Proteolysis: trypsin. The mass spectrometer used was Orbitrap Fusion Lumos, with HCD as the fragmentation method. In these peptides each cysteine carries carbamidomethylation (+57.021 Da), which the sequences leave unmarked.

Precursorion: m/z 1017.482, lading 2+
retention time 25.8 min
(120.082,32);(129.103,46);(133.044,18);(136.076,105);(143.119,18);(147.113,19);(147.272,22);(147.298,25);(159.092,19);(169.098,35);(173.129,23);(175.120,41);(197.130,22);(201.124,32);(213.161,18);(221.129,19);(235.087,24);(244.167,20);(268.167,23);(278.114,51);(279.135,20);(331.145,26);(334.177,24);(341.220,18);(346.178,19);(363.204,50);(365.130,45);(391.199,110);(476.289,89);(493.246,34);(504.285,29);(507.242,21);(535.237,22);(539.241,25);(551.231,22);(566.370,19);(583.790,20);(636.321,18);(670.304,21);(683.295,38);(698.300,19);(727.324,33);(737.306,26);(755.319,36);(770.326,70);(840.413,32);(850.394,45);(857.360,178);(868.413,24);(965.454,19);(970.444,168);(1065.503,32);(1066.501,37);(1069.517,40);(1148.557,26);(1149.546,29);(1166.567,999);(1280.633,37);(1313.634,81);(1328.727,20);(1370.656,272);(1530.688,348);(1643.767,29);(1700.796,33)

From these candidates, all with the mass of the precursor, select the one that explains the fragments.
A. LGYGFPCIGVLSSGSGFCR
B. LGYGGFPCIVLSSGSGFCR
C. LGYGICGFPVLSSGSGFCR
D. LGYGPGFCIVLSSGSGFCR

The peptide is LGYGICGFPVLSSGSGFCR (C). Matched b and y ions: 12 for A, 12 for B, 19 for C and 12 for D.

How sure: 99%
Matched peaks: 175.12 [y1] | 539.24 [y4] | 683.30 [y6] | 770.33 [y7] | 857.36 [y8] | 970.44 [y9] | 1069.52 [y10] | 1166.57 [y11] | 583.79 [y11 2+] | 1313.63 [y12] | 1370.66 [y13] | 1530.69 [y14] | 1643.77 [y15] | 1700.80 [y16] | 334.18 [b3] | 391.20 [b4] | 504.29 [b5] | 868.41 [b8] | 965.45 [b9] | 1148.56 [y11-H2O] | 1149.55 [y11-NH3] | 850.39 [b8-H2O] | 143.12 [a2] | 363.20 [a4] | 476.29 [a5] | 840.41 [a8] | 173.13 [int(LS-CO)] | 197.13 [int(PV)] | 201.12 [int(LS)] | 213.16 [int(VL)] | 278.11 [int(GYG)] | 331.15 [int(GIC)] | 365.13 [int(CGF)] | 120.08 [imm. F] | 133.04 [imm. C(cam)] | 136.08 [imm. Y]